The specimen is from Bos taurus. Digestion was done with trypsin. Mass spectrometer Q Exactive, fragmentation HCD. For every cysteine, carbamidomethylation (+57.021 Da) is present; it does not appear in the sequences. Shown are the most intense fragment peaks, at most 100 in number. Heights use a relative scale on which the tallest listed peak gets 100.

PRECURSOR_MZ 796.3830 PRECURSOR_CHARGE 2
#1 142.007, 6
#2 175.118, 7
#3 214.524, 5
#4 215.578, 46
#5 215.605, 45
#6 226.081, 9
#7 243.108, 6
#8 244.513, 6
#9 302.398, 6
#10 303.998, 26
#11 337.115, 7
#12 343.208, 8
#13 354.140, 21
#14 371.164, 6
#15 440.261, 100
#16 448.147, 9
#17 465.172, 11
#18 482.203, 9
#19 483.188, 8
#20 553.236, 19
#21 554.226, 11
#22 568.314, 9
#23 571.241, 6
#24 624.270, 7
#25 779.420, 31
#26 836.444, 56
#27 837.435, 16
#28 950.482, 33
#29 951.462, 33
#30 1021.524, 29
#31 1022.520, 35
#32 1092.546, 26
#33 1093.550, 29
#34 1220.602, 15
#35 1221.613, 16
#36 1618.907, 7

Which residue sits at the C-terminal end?
Arginine [R].

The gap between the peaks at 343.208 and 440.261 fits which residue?
A residue mass of 97.053, that of proline (P), matches the observed gap of 97.053.

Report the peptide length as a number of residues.
15 residues in total.

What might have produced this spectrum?
ENQQAANGPNQPPAR (confident)

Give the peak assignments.
175.118: y_1, 343.208: y_3, 440.261: y_4, 568.314: y_5, 779.420: y_7, 836.444: y_8, 950.482: y_9, 1021.524: y_10, 1092.546: y_11, 1220.602: y_12, 571.241: b_5, 226.081: b_2-18, 354.140: b_3-18, 482.203: b_4-18, 483.188: b_4-17, 553.236: b_5-18, 554.226: b_5-17, 624.270: b_6-18, 243.108: NQ internal, 371.164: NQQ internal, 1022.520: y_10 isotope, 1093.550: y_11 isotope, 1221.613: y_12 isotope

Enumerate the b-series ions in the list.
b5.

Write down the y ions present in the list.
y1, y3, y4, y5, y7, y8, y9, y10, y11 and y12.

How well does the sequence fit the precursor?
Calculation gives m/z 796.3822, hence an error of +1.0 ppm.